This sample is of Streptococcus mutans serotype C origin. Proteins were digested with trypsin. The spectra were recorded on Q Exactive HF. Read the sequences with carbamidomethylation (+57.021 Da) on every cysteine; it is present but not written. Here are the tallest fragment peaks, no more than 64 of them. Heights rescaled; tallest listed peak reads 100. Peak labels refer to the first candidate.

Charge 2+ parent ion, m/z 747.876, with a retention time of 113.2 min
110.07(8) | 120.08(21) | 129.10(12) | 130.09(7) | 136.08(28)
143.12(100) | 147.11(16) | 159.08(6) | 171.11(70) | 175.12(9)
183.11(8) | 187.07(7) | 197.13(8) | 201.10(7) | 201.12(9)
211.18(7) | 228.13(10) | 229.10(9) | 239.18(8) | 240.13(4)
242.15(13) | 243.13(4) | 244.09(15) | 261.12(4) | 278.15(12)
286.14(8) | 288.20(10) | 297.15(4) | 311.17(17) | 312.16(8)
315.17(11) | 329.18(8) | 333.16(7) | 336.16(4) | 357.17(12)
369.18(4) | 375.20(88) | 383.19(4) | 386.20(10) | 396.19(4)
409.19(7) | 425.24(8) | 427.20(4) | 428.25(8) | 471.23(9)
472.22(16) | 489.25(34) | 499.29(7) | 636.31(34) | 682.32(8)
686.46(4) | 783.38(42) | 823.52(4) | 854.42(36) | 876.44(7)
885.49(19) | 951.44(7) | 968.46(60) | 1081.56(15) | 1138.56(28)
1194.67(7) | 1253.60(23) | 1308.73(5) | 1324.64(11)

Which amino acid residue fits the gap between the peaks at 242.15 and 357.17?
The separation is 115.02, consistent with aspartate (D) at residue mass 115.03.

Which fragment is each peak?
143.12 -> a2, 375.20 -> y3, 171.11 -> b2, 968.46 -> y8, 783.38 -> y6, 854.42 -> y7, 489.25 -> y4, 636.31 -> y5, 1138.56 -> y10, 1253.60 -> y11, 120.08 -> immonium F, 147.11 -> y1, 472.22 -> y4-NH3, 244.09 -> int. ADG, 242.15 -> b3, 129.10 -> y1-H2O, 357.17 -> b4, 278.15 -> y2, 1324.64 -> y12, 228.13 -> int. LN, 229.10 -> int. PM, 329.18 -> a4, 286.14 -> int. DGL, 333.16 -> int. NAF, 409.19 -> int. FFN, 951.44 -> y8-NH3, 187.07 -> int. AD, 201.10 -> int. PM-CO, 130.09 -> y1-NH3, 159.08 -> int. AD-CO, 261.12 -> y2-NH3, 396.19 -> b5-H2O

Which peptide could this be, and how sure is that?
GLADGLNAFFNPMK
Est. probability: 0.99